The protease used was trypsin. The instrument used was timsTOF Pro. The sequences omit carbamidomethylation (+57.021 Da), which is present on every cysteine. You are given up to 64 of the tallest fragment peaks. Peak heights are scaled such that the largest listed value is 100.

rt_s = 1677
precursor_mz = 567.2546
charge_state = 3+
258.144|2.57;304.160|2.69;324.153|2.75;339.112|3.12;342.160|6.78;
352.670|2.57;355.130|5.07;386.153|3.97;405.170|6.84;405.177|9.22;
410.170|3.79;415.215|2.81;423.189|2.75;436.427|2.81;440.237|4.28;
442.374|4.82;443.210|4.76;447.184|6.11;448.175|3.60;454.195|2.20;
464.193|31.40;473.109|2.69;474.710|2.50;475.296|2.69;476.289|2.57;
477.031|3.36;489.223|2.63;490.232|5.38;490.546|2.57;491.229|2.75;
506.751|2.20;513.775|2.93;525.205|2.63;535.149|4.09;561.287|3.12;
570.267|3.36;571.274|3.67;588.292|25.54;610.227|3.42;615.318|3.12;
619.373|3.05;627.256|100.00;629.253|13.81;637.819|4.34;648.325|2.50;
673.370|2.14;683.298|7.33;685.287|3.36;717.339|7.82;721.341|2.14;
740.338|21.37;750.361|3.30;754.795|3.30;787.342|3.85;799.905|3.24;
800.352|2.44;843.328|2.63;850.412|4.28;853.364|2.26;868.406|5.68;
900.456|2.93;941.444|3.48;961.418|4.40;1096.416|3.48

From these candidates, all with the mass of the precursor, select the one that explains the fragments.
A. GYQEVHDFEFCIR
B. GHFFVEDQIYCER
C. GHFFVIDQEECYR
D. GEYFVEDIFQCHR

Answer: B

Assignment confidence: high, 99%
Ions assigned:
y4 627.256
y3 464.193
b5 588.292
y5 740.338
b6 717.339
b3 342.160
y6 868.406
y4-NH3 610.227
y2 304.160
b4 489.223